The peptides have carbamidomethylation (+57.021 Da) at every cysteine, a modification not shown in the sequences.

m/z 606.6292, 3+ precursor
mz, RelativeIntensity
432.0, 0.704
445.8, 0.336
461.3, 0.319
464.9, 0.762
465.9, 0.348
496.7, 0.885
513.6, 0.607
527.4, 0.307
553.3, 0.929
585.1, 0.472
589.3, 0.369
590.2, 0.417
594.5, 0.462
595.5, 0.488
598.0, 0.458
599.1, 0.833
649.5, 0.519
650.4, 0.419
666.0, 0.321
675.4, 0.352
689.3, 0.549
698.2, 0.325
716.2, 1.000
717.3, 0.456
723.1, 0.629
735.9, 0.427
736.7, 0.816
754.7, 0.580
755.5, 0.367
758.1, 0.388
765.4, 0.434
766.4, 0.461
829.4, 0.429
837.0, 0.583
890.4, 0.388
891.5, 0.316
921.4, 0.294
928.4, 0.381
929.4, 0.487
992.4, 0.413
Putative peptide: FYIHESIYDEFVQK - firm
Theoretical neutral mass: 1816.8672 Da
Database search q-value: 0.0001
Neutral mass: 1816.866 Da
Ions assigned: 765.4 -> y6, 928.4 -> y7, 464.9 -> y7 2+, 698.2 -> y11 2+, 754.7 -> y12 2+, 890.4 -> b7, 445.8 -> b7 2+, 527.4 -> b8 2+, 585.1 -> b9 2+, 649.5 -> b10 2+, 723.1 -> b11 2+

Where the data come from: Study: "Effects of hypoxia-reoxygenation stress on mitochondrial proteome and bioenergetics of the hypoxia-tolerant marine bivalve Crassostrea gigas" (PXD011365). Sample origin: Magallana gigas. Sample details: material: gill mitochondria; extract: phosphoprotein-enriched mitochondrial proteins. The digest was prepared with trypsin. Fragment m/z values are accurate only to about 0.5.